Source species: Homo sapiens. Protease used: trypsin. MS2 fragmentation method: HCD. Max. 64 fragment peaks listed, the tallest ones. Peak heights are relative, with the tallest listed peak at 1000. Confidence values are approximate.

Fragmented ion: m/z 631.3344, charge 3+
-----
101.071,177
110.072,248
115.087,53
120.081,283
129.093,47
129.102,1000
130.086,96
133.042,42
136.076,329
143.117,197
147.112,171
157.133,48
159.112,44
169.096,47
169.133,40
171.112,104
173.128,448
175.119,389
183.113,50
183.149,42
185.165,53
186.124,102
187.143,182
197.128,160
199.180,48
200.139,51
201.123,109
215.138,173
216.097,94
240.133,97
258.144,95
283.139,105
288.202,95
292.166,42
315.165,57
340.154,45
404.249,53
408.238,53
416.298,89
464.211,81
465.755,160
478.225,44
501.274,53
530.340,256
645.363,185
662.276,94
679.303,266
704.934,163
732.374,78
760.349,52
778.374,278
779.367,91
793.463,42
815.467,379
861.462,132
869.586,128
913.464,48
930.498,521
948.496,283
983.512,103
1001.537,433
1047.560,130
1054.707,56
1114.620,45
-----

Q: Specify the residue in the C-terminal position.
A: Arginine (R).

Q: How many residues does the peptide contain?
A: Its length is 17 residues.

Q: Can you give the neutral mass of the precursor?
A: Using (m/z − 1.00728) × 3, the mass is 1890.981 Da.

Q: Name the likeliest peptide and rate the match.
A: DGKYSQVLAN[Deamidated]GLDNKLR 99%

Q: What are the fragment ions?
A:
101.07	immonium Q
136.08	immonium Y
143.12	int GL-CO
171.11	int GL
175.12	y1+
186.12	int GK
200.14	y3-NH3++
216.10	int SQ
283.14	b3-H2O+
288.20	y2+
292.17	int KY
315.17	int SQV
340.15	b6++
408.24	y7++
416.30	y3+
464.21	b4+
465.76	y8++
478.23	int YSQV
501.27	y9++
530.34	y4+
645.36	y5+
662.28	b6-NH3+
679.30	b6+
760.35	b7-H2O+
778.37	b7+
815.47	y7+
913.46	y8-NH3+
930.50	y8+
983.51	y9-H2O+
1001.54	y9+
1114.62	y10+

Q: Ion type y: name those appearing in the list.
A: y1, y2, y3, y4, y5, y7, y8, y9 and y10.

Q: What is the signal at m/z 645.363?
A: Ion y5+ is the peak at m/z 645.363: the last 5 residues (DNKLR), charge 1+.

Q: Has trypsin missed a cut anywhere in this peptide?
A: The sequence shows 2: after K3 and K15.